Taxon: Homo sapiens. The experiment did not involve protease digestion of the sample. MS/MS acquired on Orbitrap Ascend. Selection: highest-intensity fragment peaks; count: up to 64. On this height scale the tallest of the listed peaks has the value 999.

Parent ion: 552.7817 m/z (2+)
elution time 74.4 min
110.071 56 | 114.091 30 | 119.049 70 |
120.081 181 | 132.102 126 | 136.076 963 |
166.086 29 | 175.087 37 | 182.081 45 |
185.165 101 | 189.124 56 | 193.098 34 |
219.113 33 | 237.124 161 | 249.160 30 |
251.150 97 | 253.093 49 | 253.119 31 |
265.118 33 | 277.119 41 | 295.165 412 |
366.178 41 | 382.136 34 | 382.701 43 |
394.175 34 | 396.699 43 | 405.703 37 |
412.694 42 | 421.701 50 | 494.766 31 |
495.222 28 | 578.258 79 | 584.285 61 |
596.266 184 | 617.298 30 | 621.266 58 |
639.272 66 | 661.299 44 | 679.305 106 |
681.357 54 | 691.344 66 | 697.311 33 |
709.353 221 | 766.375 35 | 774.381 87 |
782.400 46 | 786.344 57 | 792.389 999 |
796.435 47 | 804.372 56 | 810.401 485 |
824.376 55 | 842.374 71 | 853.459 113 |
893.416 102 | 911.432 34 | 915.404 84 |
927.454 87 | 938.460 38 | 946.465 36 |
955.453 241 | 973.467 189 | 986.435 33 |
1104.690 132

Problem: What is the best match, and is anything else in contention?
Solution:
1) LHDETLTYL | very strong, 99%

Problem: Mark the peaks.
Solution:
y1: 132.102
y2: 295.165
b2: 251.150
b3: 366.178
b4: 495.222
b5: 596.266
b6: 709.353
b7: 810.401
b7 2+: 405.703
b8: 973.467
y1-H2O: 114.091
b5-H2O: 578.258
b6-H2O: 691.344
b7-H2O: 792.389
b7-H2O 2+: 396.699
b8-H2O: 955.453
a6: 681.357
a7: 782.400
internal-TY-CO: 237.124
internal-HD: 253.093
internal-TY: 265.118
internal-HDE: 382.136
Imm-H: 110.071
Imm-Y: 136.076